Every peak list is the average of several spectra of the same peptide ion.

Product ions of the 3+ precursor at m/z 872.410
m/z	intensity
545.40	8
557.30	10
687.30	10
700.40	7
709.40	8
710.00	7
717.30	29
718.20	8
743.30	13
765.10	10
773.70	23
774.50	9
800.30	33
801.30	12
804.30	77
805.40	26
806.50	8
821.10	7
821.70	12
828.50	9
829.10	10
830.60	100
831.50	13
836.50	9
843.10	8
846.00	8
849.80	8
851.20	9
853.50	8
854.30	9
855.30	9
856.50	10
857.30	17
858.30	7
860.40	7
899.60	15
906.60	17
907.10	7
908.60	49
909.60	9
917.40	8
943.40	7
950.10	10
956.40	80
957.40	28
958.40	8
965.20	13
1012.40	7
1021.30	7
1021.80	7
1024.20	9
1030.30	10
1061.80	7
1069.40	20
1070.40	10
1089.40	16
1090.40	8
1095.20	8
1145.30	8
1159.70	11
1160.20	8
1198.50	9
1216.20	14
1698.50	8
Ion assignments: y4 at 557.30, y5 at 717.30, y6 at 804.30, y7 at 917.40, y9 at 1089.40, y9^2+ at 545.40, y12^2+ at 709.40, y13^2+ at 773.70, y14^2+ at 830.60, y16^2+ at 908.60, y17^2+ at 965.20, y19^2+ at 1095.20, y20^2+ at 1159.70, y21^2+ at 1216.20, b6 at 687.30, b7 at 800.30, b8 at 857.30, b9 at 956.40, b10 at 1069.40, b11 at 1198.50, b16^2+ at 849.80, b17^2+ at 906.60, b18^2+ at 950.10, y18^2+ or b19^2+ at 1030.30, y5 iso1 at 718.20, b7 iso1 at 801.30, y6 iso1 at 805.40, b8 iso1 at 858.30, b9 iso1 at 957.40, b10 iso1 at 1070.40, y9 iso1 at 1090.40
Suggested sequence: AIIEEMLGVLEQAEGDISC[+57.0215]C[+57.0215]HQL (very strong)
Mods: carbamidomethylation on C19 and carbamidomethylation on C20; Explained intensity: 70%; Bonds covered: 14 of 22; Source protein: Pyroglutamyl-peptidase 1 (Pgpep1, Q76IC5); Location: 187-209; Taxon: Rattus norvegicus

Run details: The sample was taken from Rattus norvegicus. The peptide ions were fragmented by CID. Fragment m/z values are accurate only to about 0.5.